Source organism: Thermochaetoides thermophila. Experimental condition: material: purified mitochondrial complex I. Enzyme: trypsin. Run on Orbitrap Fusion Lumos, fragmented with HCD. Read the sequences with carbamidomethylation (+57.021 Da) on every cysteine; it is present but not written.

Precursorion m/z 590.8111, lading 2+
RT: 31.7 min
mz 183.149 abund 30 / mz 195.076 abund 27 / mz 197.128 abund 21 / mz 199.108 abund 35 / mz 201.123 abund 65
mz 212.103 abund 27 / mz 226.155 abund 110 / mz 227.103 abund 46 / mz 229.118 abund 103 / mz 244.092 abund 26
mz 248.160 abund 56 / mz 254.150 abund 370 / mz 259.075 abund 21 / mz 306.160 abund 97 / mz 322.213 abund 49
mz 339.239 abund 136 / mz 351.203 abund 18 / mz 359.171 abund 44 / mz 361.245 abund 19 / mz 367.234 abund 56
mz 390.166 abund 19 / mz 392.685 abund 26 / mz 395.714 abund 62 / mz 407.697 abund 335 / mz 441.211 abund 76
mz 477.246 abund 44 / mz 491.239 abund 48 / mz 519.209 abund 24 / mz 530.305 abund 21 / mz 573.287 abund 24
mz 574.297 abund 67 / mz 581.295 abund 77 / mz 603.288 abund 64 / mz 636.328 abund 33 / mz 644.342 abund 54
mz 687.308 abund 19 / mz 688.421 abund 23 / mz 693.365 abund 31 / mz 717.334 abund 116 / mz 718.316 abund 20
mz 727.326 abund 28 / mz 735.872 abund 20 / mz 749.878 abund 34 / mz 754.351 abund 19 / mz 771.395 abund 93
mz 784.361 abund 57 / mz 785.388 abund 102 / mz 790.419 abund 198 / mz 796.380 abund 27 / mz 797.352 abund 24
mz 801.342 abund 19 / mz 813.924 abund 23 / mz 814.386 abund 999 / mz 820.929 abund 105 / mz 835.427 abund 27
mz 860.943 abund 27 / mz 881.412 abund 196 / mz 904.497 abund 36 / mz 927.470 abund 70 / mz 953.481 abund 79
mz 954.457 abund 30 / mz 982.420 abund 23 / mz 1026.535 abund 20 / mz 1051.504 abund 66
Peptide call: GPVIPPEGVCR 0.99
Elemental formula: C51H85N15O15S
Calculated mass: 1179.6070 Da
Mass error: +0.5 ppm
Bond coverage: 5 of 10
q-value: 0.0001
Taxon: Chaetomium thermophilum
Residues the ladder does not order: G1-P2, P6-E7, G8-R11
Fragment ions: y7 at 814.386; b3 at 254.150; y7(2+) at 407.697; a4 at 339.239; y6 at 717.334; a3 at 226.155; y8 at 927.470; b4 at 367.234; y4 at 491.239; internal PE at 227.103; y6(2+) at 359.171; internal PE-CO at 199.108; y7-H2O at 796.380; internal PV at 197.128; y9 at 1026.535